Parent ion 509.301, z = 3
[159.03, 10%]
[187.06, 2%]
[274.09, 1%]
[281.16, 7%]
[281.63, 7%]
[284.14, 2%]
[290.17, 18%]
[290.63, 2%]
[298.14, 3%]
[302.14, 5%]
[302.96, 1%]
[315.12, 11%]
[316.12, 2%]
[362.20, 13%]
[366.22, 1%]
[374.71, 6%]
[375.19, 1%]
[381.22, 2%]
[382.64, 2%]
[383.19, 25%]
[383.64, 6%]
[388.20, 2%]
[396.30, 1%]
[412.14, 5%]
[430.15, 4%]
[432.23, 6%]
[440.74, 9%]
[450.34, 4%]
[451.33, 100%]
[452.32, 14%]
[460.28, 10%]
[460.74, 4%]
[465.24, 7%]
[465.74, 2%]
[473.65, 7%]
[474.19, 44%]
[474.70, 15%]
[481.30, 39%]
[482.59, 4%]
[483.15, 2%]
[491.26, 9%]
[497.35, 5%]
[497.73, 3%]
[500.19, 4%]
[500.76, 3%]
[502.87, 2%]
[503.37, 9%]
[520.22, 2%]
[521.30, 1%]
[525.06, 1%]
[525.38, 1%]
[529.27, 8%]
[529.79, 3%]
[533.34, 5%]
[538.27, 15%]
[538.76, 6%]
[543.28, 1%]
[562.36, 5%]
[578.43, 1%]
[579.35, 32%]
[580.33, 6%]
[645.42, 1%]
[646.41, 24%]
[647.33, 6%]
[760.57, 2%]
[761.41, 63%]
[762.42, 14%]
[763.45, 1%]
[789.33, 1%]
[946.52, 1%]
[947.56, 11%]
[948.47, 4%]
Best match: (tmtpro)-DLLDWQK(tmtpro), 99%
PTMs: a TMTpro tag on the N-terminus and a TMTpro tag on K7
Elemental formula: C58[13C]14H114N12[15N]4O19
Intensity explained: 66%
Order not fixed by the main ion series: D1-L2
Annotation:
m/z 451.33: y1
m/z 761.41: b4
m/z 474.19: b5++
m/z 579.35: y2
m/z 383.19: y3++
m/z 646.41: b3
m/z 290.17: y2++
m/z 538.27: b6++
m/z 762.42: b4 isotope
m/z 452.32: y1 isotope
m/z 947.56: b5
m/z 159.03: Imm-W
m/z 503.37: parent-H2O+++
m/z 440.74: y4++
m/z 529.27: b6-H2O++
m/z 465.24: b5-H2O++
m/z 580.33: y2 isotope
m/z 647.33: b3 isotope
m/z 497.35: y5++
m/z 533.34: b2
m/z 562.36: y2-NH3
m/z 948.47: b5 isotope

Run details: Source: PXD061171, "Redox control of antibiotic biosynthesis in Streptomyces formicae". The sample material stems from Streptomyces formicae. The sample: material: whole-cell biomass; medium: SFM agar; time: 5 days growth. The digesting enzyme was trypsin. Mass spectrometer Orbitrap Eclipse, fragmentation CID. The fragment scans are low resolution (about ±0.5 m/z).